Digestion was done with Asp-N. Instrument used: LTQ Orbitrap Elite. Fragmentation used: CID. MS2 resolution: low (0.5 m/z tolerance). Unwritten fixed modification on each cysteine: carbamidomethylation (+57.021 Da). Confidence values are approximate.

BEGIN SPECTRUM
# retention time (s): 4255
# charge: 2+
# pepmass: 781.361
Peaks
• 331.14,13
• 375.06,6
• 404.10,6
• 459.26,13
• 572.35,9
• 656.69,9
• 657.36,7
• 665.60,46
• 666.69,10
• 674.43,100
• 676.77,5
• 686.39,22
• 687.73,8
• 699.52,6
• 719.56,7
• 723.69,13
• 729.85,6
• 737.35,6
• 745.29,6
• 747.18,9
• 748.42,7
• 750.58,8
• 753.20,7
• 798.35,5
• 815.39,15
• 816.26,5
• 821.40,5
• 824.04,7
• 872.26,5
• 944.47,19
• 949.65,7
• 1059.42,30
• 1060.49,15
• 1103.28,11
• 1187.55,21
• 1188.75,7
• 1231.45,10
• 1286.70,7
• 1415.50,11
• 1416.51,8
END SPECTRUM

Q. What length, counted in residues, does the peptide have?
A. Number of residues: 13.

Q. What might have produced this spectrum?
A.
1. DVCQDEENLQALK (prob. 99%)

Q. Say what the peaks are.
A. 331.14 is y3; 375.06 is b3; 459.26 is y4; 572.35 is y5; 665.60 is y11-H2O++; 674.43 is y11++; 686.39 is y6; 723.69 is y12++; 747.18 is b6; 798.35 is y7-NH3; 815.39 is y7; 816.26 is y7 iso1; 944.47 is y8; 1059.42 is y9; 1060.49 is y9 iso1; 1103.28 is b9; 1187.55 is y10; 1188.75 is y10 iso1; 1231.45 is b10; 1415.50 is b12; 1416.51 is b12 iso1

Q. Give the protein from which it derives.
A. Protein transport protein sec23-1 (sec231, O74873), residues 130 to 142.

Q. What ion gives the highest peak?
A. m/z 674.43 is labelled y11++, which refers to the last 11 residues (CQDEENLQALK), charge 2+.

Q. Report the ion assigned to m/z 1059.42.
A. It is y9 at m/z 1059.42: the last 9 residues (DEENLQALK), charge 1+.

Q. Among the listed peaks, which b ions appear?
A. b3, b6, b9, b10 and b12.